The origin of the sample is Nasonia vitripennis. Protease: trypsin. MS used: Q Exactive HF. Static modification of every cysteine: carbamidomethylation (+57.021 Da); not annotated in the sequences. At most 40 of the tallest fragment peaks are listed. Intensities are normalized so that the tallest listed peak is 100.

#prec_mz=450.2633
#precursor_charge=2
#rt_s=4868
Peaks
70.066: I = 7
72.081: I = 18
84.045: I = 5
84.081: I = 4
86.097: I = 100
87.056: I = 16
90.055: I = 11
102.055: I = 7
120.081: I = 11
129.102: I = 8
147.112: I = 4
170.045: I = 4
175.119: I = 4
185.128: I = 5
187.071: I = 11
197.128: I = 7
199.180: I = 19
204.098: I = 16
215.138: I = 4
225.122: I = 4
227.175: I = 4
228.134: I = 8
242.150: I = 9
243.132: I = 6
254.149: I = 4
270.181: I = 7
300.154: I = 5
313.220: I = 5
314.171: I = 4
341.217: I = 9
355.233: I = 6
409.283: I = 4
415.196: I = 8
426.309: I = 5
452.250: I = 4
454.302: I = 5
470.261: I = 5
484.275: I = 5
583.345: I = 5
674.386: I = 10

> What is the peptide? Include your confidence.
- VGLALELNA, probability 99%

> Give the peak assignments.
Imm-L/I: 86.10
Imm-V: 72.08
Imm-N: 87.06
y2: 204.10
y2-NH3: 187.07
y1: 90.06
GLA internal: 242.15
b4: 341.22
LN internal: 228.13
a2: 129.10
b3: 270.18
Imm-E: 102.06
LE internal: 243.13
GLAL internal: 355.23
a5: 426.31
b6: 583.35
Imm-E-H2O: 84.05
y3-NH3: 300.15
b5: 454.30
LELN internal: 470.26
LA internal: 185.13
a4: 313.22
LE-H2O internal: 225.12
ALE internal: 314.17
LE-CO internal: 215.14

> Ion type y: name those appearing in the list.
y1 and y2.

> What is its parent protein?
Voltage-dependent anion-selective channel protein 3 (100120516, A0A7M7GKF6), residues 275 to 283.